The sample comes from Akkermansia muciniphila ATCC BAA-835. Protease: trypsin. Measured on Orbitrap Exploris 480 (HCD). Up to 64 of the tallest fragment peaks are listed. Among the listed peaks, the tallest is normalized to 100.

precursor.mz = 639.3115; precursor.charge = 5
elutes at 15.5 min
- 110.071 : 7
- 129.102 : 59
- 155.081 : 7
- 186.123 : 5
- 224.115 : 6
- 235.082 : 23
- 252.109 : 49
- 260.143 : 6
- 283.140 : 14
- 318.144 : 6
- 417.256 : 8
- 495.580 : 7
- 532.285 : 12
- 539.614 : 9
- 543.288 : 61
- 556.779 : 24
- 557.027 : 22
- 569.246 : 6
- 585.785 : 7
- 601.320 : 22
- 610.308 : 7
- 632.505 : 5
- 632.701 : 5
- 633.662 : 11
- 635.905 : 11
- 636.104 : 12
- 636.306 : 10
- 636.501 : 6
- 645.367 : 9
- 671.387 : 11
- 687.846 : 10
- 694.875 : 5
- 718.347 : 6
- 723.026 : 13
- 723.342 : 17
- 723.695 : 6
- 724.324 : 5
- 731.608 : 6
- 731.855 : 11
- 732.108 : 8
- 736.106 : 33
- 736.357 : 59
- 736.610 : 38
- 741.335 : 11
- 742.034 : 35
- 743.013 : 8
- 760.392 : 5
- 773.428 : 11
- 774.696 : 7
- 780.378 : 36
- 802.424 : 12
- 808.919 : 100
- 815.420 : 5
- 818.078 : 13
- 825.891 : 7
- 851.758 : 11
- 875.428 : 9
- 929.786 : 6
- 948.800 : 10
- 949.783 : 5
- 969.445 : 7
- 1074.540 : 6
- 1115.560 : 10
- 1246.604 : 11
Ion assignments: 252.109: b2 | 780.378: y20^3+ | 742.034: y19^3+ | 235.082: b2-17 | 818.078: y21^3+ | 723.026: y18^3+ | 636.104: precursor-17^5+ 13C | 532.285: y4 | 851.758: y22^3+ | 635.905: precursor-17^5+ | 741.335: b7 | 773.428: y6 | 948.800: y25^3+ | 636.306: precursor-17^5+ 13C2 | 1115.560: y9-17 | 645.367: y5 | 875.428: y23^3+ | 417.256: y3 | 110.071: imm H | 495.580: y12^3+ | 969.445: b9 | 610.308: y10^2+ | 318.144: int. PGY | 224.115: a2 | 636.501: precursor-17^5+ 13C3 | 929.786: y24^3+ | 569.246: b5
Proposed sequence: NHPGYATLDGPEDRGKHQSEMVQLDKNR (99%)
Mods: none
Formula: C133H210N44O46S
Matched intensity: 35%
Bonds covered: 15 of 27
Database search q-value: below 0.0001
Source protein: exo-alpha-sialidase (Amuc_1547, B2ULI1)
Position in protein: 333-360
Taxon: Akkermansia muciniphila
Precursor neutral mass: 3191.521 Da
Apparently also in the isolation window: DGKPMKVEMVMKPSPSR/3 at m/z 639.66, with 543.288: y5 | 671.387: y6 | 802.424: y7 | 1246.604: b11